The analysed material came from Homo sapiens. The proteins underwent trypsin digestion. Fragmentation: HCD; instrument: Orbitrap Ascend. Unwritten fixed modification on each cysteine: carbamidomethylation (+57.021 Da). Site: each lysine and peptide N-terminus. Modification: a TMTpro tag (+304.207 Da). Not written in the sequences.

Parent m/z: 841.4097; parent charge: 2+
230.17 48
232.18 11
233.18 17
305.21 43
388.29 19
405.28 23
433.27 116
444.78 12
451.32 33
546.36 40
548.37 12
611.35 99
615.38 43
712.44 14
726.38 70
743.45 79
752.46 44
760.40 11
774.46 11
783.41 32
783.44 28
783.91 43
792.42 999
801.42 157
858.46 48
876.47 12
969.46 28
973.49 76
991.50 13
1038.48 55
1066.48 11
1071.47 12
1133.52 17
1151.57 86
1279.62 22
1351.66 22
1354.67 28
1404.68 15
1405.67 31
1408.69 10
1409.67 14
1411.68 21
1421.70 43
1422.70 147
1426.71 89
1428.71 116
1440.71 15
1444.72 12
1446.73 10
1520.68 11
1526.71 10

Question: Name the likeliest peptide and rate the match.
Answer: QLS[Phospho]QDDCK
Match probability: 0.99

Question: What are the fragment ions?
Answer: tag ion at 305.21; a1 at 405.28; b1 at 433.27; y1 at 451.32; b2 at 546.36; y2 at 611.35; b3-H3PO4 at 615.38; y3 at 726.38; p-H3PO4²⁺ at 792.42; b5-H3PO4 at 858.46; y5 at 969.46; b6-H3PO4 at 973.49; y6-H3PO4 at 1038.48; b6 at 1071.47; b7-H3PO4 at 1133.52; y7-H3PO4 at 1151.57

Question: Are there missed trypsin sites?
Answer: No missed sites.

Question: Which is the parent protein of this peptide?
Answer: Microtubule-associated serine/threonine-protein kinase 2 (MAST2, Q6P0Q8), residues 90 to 97.